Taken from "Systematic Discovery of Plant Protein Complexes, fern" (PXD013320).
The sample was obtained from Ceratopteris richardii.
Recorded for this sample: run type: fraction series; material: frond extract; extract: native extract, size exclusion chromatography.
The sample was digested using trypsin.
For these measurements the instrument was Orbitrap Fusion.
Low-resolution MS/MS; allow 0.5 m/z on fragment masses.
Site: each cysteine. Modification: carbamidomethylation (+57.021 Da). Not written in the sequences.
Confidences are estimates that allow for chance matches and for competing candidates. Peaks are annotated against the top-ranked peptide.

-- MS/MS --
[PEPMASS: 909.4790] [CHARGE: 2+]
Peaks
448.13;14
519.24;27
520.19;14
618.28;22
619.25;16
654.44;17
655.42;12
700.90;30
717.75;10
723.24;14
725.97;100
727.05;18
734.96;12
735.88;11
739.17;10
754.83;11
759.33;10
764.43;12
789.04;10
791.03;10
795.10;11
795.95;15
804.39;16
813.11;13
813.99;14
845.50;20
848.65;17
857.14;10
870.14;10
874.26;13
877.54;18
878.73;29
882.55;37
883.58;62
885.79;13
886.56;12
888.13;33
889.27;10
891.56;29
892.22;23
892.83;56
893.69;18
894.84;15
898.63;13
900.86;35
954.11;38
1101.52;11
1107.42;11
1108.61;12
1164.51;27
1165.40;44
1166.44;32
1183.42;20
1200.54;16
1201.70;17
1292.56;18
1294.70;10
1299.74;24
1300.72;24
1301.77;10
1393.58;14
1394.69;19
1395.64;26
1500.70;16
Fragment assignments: {"448.13": "y4", "519.24": "y5", "618.28": "y6", "1107.42": "y11", "1164.51": "y12", "1292.56": "y13", "1393.58": "y14", "654.44": "b6", "1101.52": "b11", "1200.54": "b12", "1299.74": "b13", "900.86": "prec-H2O++", "1300.72": "b13 13C"}
Proposed peptide: IVVITQGSDSTVVAEDGK
Assignment confidence: 0.90
Close rivals: none in contention
Modified residues: none; Chemical formula: C77H132N20O30; Monoisotopic mass: 1816.9418 Da; Intensity explained: 20%; Source protein: Adenosine kinase (KP509_22G070900, A0A8T2S685); Residues: 261-278; Observed mass: 1816.943 Da; Order not shown by the fragments: I1-I4, S8-T11, E15-K18